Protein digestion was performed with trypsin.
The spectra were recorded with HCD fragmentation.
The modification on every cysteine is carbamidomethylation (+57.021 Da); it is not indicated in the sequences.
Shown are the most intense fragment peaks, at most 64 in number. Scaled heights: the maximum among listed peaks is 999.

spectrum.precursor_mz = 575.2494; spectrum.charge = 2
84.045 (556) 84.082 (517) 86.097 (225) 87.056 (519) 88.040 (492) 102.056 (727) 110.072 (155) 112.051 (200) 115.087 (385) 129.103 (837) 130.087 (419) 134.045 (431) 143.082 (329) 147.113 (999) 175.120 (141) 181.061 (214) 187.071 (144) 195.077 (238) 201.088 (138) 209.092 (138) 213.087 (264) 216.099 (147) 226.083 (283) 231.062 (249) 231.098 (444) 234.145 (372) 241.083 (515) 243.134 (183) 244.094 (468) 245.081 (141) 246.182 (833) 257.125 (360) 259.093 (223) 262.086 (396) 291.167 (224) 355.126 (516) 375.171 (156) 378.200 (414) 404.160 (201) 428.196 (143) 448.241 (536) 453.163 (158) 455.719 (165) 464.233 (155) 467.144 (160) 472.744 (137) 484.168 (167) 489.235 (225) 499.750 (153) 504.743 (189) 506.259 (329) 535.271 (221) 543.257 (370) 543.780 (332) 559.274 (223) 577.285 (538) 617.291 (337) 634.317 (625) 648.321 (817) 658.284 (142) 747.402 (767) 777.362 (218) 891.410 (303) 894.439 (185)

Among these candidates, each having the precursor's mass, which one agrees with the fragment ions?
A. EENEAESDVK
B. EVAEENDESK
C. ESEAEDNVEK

A, which is EENEAESDVK.

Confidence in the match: 0.99
Marked peaks: 84.045 imm(E-H2O), 84.082 imm(K-NH3), 87.056 imm(N), 88.040 imm(D), 102.056 a1, 129.103 y1-H2O, 130.087 y1-NH3, 147.113 y1, 231.098 a2, 241.083 b2-H2O, 246.182 y2, 259.093 b2, 355.126 b3-H2O, 448.241 y4, 484.168 b4-H2O, 559.274 y5-H2O, 577.285 y5, 648.321 y6, 777.362 y7, 891.410 y8
Apparently also in the isolation window: AANM(+15.99)LQQSGSK (2+), giving 143.082 b2, 234.145 y2, 257.125 b3, 291.167 y3, 378.200 y4, 404.160 b4, 506.259 y5, 634.317 y6, 747.402 y7, 894.439 y8